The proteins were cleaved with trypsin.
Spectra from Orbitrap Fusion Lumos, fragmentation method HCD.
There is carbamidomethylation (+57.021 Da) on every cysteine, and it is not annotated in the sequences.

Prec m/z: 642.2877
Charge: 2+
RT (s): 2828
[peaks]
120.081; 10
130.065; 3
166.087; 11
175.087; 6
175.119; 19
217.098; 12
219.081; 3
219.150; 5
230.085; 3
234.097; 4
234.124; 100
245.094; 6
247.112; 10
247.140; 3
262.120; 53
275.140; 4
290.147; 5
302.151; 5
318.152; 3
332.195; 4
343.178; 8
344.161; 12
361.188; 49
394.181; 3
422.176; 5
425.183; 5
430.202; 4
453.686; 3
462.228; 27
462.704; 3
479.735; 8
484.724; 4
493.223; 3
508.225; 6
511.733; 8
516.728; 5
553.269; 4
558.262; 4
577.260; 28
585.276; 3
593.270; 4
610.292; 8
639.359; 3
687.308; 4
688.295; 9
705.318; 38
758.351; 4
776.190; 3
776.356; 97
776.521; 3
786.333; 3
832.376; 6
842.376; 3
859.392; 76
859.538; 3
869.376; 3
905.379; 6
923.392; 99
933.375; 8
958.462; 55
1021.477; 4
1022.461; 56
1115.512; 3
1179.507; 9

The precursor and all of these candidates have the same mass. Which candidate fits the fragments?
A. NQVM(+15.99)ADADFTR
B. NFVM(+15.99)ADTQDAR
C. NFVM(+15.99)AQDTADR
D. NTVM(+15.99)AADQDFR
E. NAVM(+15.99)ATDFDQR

C
The b and y ion matches total 2 for A, 10 for B, 12 for C, 2 for D and 2 for E.

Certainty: almost certain
Peak identities: 120.08 imm F | 175.12 y1 | 219.08 int(M(+15.99)A) | 234.12 a2 | 245.09 b2-NH3 | 247.11 int(VM(+15.99)) | 262.12 b2 | 290.15 y2 | 318.15 int(VM(+15.99)A) | 343.18 b3-H2O | 344.16 b3-NH3 | 361.19 b3 | 394.18 int(FVM(+15.99)) | 453.69 y8-NH3^2 | 462.23 y4 | 479.74 y9-CH4SO^2 | 508.23 b4 | 511.73 y9^2 | 577.26 y5 | 610.29 precursor-CH4SO^2 | 687.31 y6-H2O | 688.30 y6-NH3 | 705.32 y6 | 758.35 y7-H2O | 776.36 y7 | 859.39 y8-CH4SO | 905.38 b8-H2O | 923.39 b8 | 958.46 y9-CH4SO | 1022.46 y9